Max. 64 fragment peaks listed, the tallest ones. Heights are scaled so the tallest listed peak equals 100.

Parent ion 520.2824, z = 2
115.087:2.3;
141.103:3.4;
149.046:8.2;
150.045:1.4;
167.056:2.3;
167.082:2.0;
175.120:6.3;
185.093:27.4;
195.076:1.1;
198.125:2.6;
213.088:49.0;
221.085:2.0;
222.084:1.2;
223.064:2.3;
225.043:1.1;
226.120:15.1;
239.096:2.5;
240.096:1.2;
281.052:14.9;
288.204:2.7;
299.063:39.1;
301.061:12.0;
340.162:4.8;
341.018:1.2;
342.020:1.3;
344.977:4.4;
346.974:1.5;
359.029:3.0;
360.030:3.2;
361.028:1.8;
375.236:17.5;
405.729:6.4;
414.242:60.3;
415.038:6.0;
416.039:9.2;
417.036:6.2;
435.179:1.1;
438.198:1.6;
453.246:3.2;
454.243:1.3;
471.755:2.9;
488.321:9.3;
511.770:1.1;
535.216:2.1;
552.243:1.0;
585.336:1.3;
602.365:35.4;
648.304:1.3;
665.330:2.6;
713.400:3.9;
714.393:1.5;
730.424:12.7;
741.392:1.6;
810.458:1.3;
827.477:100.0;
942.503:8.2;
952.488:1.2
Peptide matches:
  PDPQNISLR, 99%
Chemical formula: C44H74N14O15
Monoisotopic mass: 1038.5458 Da
Explained intensity: 73%
Observed mass: 1038.550 Da
Fragment annotation:
115.087:2.3 ?;
141.103:3.4 ?;
149.046:8.2 ?;
150.045:1.4 ?;
167.056:2.3 ?;
167.082:2.0 ?;
175.120:6.3 y1+;
185.093:27.4 a2+;
195.076:1.1 b2-H2O+;
198.125:2.6 internal-PQ-CO;
213.088:49.0 b2+;
221.085:2.0 ?;
222.084:1.2 ?;
223.064:2.3 ?;
225.043:1.1 ?;
226.120:15.1 internal-PQ;
239.096:2.5 ?;
240.096:1.2 ?;
281.052:14.9 ?;
288.204:2.7 y2+;
299.063:39.1 ?;
301.061:12.0 ?;
340.162:4.8 internal-PQN;
341.018:1.2 ?;
342.020:1.3 ?;
344.977:4.4 ?;
346.974:1.5 ?;
359.029:3.0 ?;
360.030:3.2 ?;
361.028:1.8 ?;
375.236:17.5 y3+;
405.729:6.4 y7-NH3++;
414.242:60.3 y7++;
415.038:6.0 ?;
416.039:9.2 ?;
417.036:6.2 ?;
435.179:1.1 ?;
438.198:1.6 b4+;
453.246:3.2 internal-PQNI;
454.243:1.3 ?;
471.755:2.9 y8++;
488.321:9.3 y4+;
511.770:1.1 p-NH3++;
535.216:2.1 b5-NH3+;
552.243:1.0 b5+;
585.336:1.3 y5-NH3+;
602.365:35.4 y5+;
648.304:1.3 b6-NH3+;
665.330:2.6 b6+;
713.400:3.9 y6-NH3+;
714.393:1.5 ?;
730.424:12.7 y6+;
741.392:1.6 ?;
810.458:1.3 ?;
827.477:100.0 y7+;
942.503:8.2 y8+;
952.488:1.2 ?

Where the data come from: The biological source of the sample is Homo sapiens. Frag. method: HCD.